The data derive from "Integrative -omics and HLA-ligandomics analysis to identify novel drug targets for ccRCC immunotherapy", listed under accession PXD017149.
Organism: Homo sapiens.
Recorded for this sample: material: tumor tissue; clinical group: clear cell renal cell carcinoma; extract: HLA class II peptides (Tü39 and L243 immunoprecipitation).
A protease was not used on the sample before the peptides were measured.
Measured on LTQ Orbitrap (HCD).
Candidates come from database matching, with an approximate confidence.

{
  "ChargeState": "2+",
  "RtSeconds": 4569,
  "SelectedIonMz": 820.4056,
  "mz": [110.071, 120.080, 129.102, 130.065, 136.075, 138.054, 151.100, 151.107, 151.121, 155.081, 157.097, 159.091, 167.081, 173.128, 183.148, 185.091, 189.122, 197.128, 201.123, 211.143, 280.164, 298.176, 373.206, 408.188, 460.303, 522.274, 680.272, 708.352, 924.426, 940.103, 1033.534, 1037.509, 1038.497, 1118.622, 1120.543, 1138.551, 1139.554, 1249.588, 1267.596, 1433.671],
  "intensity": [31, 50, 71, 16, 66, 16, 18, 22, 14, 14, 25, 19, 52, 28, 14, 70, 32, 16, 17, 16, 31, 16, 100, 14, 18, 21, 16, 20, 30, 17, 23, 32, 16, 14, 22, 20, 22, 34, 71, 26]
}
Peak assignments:
y2: 189.122
y4: 373.206
b4: 522.274
b5: 708.352
b7: 924.426
b8: 1037.509
b9: 1138.551
b10: 1267.596
b9-H2O: 1120.543
b10-H2O: 1249.588
b12-H2O: 1433.671
int(PS-CO): 157.097
int(PS-H2O): 167.081
int(SI-CO): 173.128
int(PS): 185.091
int(SI): 201.123
int(PSI-H2O): 280.164
int(PSI): 298.176
imm(Y): 136.075
imm(W): 159.091
b9 iso1: 1139.554
Sequence: KMVYWTDITEPSIG
Chance of being right: 99%
Elemental formula: C75H114N16O23S
Theoretical neutral mass: 1638.7963 Da
Matched intensity: 64%
Protein match: Nidogen-1 (NID1, P14543)
Species: Homo sapiens
Stretches of unproven order: K1-Y4, T6-D7, P11-S12, I13-G14